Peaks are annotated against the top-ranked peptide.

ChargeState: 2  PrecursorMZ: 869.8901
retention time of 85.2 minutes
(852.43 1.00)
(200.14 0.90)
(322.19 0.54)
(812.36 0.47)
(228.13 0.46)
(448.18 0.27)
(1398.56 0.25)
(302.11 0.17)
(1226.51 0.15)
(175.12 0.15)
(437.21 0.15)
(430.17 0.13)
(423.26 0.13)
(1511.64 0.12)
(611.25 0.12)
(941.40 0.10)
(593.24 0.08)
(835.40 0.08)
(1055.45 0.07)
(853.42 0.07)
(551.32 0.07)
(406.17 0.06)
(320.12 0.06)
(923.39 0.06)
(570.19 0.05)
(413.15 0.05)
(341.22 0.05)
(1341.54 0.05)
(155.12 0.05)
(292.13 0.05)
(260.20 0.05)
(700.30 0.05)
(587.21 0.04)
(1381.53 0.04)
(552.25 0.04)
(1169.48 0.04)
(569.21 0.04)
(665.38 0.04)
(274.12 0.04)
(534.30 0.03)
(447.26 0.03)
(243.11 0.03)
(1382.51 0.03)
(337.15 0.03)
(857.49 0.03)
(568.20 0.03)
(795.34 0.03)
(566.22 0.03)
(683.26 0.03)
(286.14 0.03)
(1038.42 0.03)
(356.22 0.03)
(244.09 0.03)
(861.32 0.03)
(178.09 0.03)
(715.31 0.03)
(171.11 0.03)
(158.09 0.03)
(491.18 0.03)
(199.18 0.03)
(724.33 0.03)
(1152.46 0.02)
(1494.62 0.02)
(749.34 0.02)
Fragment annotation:
175.12: y(1)
322.19: y(2)
437.21: y(3)
715.31: y(5)
812.36: y(6)
941.40: y(7)
1055.45: y(8)
1169.48: y(9)
1226.51: y(10)
1341.54: y(11)
1398.56: y(12)
1511.64: y(13)
228.13: b(2)
341.22: b(3)
158.09: y(1)-NH3
795.34: y(6)-NH3
923.39: y(7)-H2O
1038.42: y(8)-NH3
1152.46: y(9)-NH3
1381.53: y(12)-NH3
1494.62: y(13)-NH3
200.14: a(2)
171.11: LG internal
244.09: NE internal
Best candidate: [+57.0215]-GLLGDGNNEPYDDFR [likely]

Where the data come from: Sample source (organism): Bombyx mori. Sample details: material: whole animal; time: egg, freshly laid (white); stage: egg. Proteolytic enzyme: trypsin. MS/MS on Orbitrap Exploris 480, fragmentation by HCD.